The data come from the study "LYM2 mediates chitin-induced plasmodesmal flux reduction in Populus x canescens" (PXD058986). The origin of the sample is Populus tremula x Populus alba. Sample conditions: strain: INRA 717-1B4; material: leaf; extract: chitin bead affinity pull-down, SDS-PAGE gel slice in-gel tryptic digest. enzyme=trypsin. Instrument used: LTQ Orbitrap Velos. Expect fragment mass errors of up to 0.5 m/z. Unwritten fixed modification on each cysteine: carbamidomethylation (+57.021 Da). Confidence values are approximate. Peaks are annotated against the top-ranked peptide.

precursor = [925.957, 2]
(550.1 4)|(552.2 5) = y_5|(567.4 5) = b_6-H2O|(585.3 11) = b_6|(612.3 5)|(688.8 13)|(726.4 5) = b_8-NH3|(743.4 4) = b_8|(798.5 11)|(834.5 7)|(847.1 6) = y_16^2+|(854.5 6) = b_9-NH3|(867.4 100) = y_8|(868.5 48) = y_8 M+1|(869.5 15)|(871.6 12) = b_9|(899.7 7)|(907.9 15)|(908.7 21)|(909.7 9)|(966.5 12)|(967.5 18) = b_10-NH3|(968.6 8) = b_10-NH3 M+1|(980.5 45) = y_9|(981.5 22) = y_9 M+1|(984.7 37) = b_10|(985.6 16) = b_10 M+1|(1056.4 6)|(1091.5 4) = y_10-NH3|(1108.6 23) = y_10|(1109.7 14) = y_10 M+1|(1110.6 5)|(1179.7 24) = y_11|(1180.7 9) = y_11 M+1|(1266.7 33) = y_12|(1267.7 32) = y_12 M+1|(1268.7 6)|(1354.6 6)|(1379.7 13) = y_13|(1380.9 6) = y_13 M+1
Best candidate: ASQNALSAQLPAFCSSAK
ID confidence: good, 90%
Modified residues: only the fixed ones
Intensity explained: 78%
Protein: Putative polygalacturonase non-catalytic subunit (D5086_0000131040, A0A4U5Q728)
Protein positions: 81-98
Termini: one end was not made by the enzyme